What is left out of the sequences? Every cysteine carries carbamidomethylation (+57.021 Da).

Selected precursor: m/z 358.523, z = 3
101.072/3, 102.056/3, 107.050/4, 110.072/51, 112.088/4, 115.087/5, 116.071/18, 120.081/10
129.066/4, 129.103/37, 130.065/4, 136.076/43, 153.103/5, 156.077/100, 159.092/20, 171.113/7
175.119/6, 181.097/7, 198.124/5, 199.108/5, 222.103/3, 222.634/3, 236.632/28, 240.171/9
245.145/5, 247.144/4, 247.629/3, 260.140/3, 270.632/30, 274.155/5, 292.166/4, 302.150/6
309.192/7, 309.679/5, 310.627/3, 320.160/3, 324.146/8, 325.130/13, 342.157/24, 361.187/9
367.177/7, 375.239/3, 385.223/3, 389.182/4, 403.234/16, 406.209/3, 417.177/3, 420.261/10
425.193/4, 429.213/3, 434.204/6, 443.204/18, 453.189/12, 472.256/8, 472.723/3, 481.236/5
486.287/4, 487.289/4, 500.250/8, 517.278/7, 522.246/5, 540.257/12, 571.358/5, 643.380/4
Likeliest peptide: KKYNPTWH, probability 0.99
Molecular formula: C51H72N14O12
Explained intensity: 63%
Bonds covered: 6 of 7
Cleavage: one end was not made by the enzyme
Explained peaks: 156.077 -> y1; 110.072 -> imm. H; 136.076 -> imm. Y; 129.103 -> b2++; 270.632 -> y4++; 342.157 -> y2; 159.092 -> imm. W; 443.204 -> y3; 403.234 -> b3-NH3; 540.257 -> y4; 420.261 -> b3; 240.171 -> b2-NH3; 324.146 -> y2-H2O; 517.278 -> b4-NH3; 181.097 -> internal-PT-H2O; 171.113 -> internal-PT-CO; 199.108 -> internal-PT; 522.246 -> y4-H2O; 425.193 -> y3-H2O; 292.166 -> internal-KY; 406.209 -> internal-KYN; 222.103 -> y3++

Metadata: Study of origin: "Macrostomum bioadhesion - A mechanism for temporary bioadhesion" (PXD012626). The sample is from Macrostomum lignano. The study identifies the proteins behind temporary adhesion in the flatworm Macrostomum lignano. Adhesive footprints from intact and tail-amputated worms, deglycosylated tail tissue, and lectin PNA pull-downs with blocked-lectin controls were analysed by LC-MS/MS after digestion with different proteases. Recorded for this sample: strain: DV1; material: tail tissue; extract: deglycosylated. Enzyme used for proteolysis: Lys-N. The measurements used Q Exactive as the mass spectrometer and HCD for fragmentation.